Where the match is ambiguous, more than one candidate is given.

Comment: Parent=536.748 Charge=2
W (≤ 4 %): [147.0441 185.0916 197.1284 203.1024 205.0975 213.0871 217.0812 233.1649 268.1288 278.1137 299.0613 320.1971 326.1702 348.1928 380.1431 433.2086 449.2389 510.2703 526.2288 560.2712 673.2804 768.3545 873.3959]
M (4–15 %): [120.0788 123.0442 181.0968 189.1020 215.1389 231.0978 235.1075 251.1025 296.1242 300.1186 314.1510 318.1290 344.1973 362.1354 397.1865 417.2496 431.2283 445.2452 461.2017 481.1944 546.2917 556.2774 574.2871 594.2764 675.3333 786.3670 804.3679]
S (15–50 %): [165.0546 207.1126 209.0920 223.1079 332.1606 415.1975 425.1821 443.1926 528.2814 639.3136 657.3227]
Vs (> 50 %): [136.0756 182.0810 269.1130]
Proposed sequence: EPSFITESY (99%)
Mods: none; Chemical formula: C49H69N9O18; Theoretical neutral mass: 1071.4761 Da; Bond coverage: 5 of 8; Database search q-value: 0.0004; Protein match: Protein C-ets-1 (ETS1, P14921); Neutral mass: 1071.481 Da
Fragment ions:
182.0810	y1 +Y
269.1130	y2 +S
461.2017	b4
574.2871	b5 +I
675.3333	b6 +T
251.1025	y2-H2O
380.1431	y3-H2O
481.1944	y4-H2O
594.2764	y5-H2O
209.0920	b2-H2O
296.1242	b3-H2O
443.1926	b4-H2O
556.2774	b5-H2O
657.3227	b6-H2O
786.3670	b7-H2O
873.3959	b8-H2O
433.2086	a4
546.2917	a5
185.0916	internal PS
197.1284	internal IT-H2O
203.1024	internal TE-CO
207.1126	internal SF-CO
213.0871	internal TE-H2O
215.1389	internal IT
217.0812	internal ES
231.0978	internal TE
235.1075	internal SF
300.1186	internal TES-H2O
314.1510	internal PSF-H2O
318.1290	internal TES
332.1606	internal PSF
348.1928	internal SFI
445.2452	internal PSFI
449.2389	internal SFIT
120.0788	immonium F
136.0756	immonium Y

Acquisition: The sample derives from Homo sapiens. Sample details: strain: C1R.B*35:01; material: B-lymphoblastoid cells; genotype: transfected with HLA-B*35:01; treatment: uninfected; extract: HLA class I peptides immunopurified with W6/32 antibody; fraction: pool 9. These are peptides measured without any protease digest. MS/MS acquired on Q Exactive.